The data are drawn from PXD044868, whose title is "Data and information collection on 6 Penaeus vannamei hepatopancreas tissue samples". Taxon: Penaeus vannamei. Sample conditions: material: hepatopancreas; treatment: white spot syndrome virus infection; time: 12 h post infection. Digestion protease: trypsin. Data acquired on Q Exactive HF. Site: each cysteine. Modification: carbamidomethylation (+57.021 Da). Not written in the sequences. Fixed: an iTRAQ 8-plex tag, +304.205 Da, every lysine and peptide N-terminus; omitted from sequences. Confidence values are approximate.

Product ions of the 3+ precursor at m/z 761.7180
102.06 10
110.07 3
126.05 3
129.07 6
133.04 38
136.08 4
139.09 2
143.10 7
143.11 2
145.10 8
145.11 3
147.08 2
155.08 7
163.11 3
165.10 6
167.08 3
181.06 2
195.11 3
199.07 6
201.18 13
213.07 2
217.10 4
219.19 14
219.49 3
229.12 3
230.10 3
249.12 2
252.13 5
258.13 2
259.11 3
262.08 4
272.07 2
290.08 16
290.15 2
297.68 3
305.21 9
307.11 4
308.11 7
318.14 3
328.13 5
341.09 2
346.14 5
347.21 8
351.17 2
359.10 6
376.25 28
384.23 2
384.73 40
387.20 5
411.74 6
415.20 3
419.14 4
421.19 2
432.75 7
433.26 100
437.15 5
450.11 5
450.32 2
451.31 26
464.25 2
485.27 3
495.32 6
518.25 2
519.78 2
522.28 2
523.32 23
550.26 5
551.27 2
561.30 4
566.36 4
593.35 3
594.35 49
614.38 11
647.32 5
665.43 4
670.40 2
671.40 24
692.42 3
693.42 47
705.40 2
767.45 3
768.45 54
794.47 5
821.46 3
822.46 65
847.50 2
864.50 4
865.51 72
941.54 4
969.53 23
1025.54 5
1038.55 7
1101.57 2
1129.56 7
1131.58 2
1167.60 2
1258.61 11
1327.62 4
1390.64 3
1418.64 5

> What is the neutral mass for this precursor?
2282.132 Da, calculated as (m/z − 1.00728) × 3.

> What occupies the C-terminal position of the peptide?
Lysine (K).

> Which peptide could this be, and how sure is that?
- AFAVEFCECPPGYK	99%

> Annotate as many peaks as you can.
451.31 y1, 614.38 y2, 671.40 y3, 768.45 y4, 384.73 y4++, 865.51 y5, 433.26 y5++, 1025.54 y6, 376.25 b1, 523.32 b2, 594.35 b3, 693.42 b4, 822.46 b5, 969.53 b6, 1129.56 b7, 1258.61 b8, 1418.64 b9, 495.32 a2, 566.36 a3, 794.47 a5, 941.54 a6, 1101.57 a7, 1390.64 a9, 155.08 int PG, 195.11 int PP, 229.12 int VE, 252.13 int PPG, 262.08 int CE-CO, 272.07 int CE-H2O, 290.08 int CE, 308.11 int FC, 318.14 int PGY, 415.20 int PPGY, 419.14 int EFC-H2O, 437.15 int EFC, 450.11 int CEC, 102.06 immonium E, 133.04 immonium C(cam), 136.08 immonium Y, 305.21 intact tag

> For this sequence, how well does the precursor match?
A theoretical m/z of 761.7181 puts the error at -0.2 ppm.

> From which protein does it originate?
Putative basement membrane-specific heparan sulfate proteoglycan core protein isoform X11 (C7M84_005268, A0A3R7SUV3), residues 197 to 210.

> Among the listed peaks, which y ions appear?
y1, y2, y3, y4, y5 and y6.

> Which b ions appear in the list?
b1, b2, b3, b4, b5, b6, b7, b8 and b9.